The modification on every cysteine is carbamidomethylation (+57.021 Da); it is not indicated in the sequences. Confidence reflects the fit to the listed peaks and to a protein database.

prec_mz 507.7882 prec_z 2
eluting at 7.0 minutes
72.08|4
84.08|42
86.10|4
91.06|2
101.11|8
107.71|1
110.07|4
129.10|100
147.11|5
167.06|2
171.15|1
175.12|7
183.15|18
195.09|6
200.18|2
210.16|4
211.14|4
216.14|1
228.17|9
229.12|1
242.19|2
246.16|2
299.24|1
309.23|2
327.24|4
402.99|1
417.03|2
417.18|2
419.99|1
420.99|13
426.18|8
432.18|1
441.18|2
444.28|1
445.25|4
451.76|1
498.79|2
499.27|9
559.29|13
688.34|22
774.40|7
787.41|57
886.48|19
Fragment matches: V immonium = 72.08, K-NH3 immonium = 84.08, a1 = 101.11, y1 = 175.12, a2 = 200.18, b2-H2O = 210.16, b2-NH3 = 211.14, b2 = 228.17, int(VE) = 229.12, y2 = 246.16, a3 = 299.24, b3-H2O = 309.23, b3 = 327.24, y4 = 445.25, prec-H2O²⁺ = 498.79, prec-NH3²⁺ = 499.27, y5 = 559.29, y6 = 688.34, y7 = 787.41, y8 = 886.48
Putative peptide: KVVENAQAR (99%)
Mods: none
Calculated monoisotopic mass: 1013.5618 Da
Precursor mass error: +0.1 ppm
Matched intensity: 54%
Bond coverage: 7 of 8
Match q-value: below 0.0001
Protein's organism: Nasonia vitripennis
Observed mass: 1013.562 Da
Order not shown by the fragments: A6-Q7

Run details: The analysed material came from Nasonia vitripennis. Digestion was done with trypsin. Note that the instrument was Q Exactive HF.